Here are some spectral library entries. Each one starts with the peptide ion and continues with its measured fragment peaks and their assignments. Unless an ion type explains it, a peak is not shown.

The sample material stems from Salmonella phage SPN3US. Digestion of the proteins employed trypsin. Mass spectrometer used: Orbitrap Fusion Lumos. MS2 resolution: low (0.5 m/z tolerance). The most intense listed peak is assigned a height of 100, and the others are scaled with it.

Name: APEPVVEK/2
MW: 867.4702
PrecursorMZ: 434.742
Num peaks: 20
129.16 11 y1-H2O
141.14 27 a2
147.13 16 y1
169.12 33 b2
258.14 9 y2-H2O
270.14 3 a3
276.14 11 y2
280.16 6 b3-H2O
286.21 8 y5²⁺
298.16 8 b3
375.27 24 y3
399.27 53 y7²⁺
474.24 6 y4
494.27 5 b5
553.30 3 y5-H2O
571.29 100 y5
572.34 6 y5 isotope
682.34 18 y6-H2O
700.35 18 y6
797.42 10 y7
Confidence: confident

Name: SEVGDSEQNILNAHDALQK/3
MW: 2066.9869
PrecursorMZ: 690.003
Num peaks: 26
110.16 6 imm H
129.09 13 y1-H2O
147.14 15 y1
189.05 57 a2
217.08 100 b2
275.23 12 y2
298.17 5 b3-H2O
316.15 6 b3
371.21 5 y3-NH3
388.34 6 y3
459.24 16 y4
574.28 13 y5
673.96 6 y12-H2O²⁺
682.75 5 y12²⁺
711.31 18 y6
738.36 5 y13-H2O²⁺
747.38 7 y13²⁺
782.38 15 y7
790.79 7 y14²⁺
876.91 16 y16²⁺
878.48 5 y8-H2O
896.34 19 y8
926.54 10 y17²⁺
1009.43 30 y9
1122.66 7 y10
1236.70 5 y11
Confidence: confident

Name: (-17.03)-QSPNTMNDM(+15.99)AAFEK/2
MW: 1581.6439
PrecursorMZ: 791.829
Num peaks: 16
120.04 32 imm F
129.13 100 y1-H2O
147.17 51 y1
268.12 25 a3
276.16 32 y2
296.13 22 b3
392.13 28 b4-H2O
410.14 21 b4
423.20 52 y3
493.18 70 b5-H2O
511.25 51 b5
565.32 25 y5
782.70 26 prec-H2O²⁺
827.26 25 y7
941.33 58 y8
1072.38 24 y9 or b10-NH3
Confidence: confident

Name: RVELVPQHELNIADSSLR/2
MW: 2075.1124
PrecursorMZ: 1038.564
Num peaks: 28
110.14 10 imm H
128.99 7 a1
157.03 8 y1-H2O
175.04 26 y1
228.18 6 a2
256.00 5 b2
271.16 5 y2-NH3
288.14 6 y2
368.22 10 b3-NH3
375.16 5 y3
385.20 16 b3
386.06 6 b3 isotope
462.22 100 y4
463.14 26 y4 isotope
481.15 11 b4-NH3
482.23 5 b4-NH3 isotope
498.26 12 b4
569.27 8 a5
577.18 5 y5
580.29 9 b5-NH3
597.29 21 b5
601.42 9 b10²⁺
666.32 5 a6
731.31 6 y13-H2O²⁺
761.23 5 y7
794.56 5 a7
807.84 5 b14²⁺
988.41 11 y9
Confidence: confident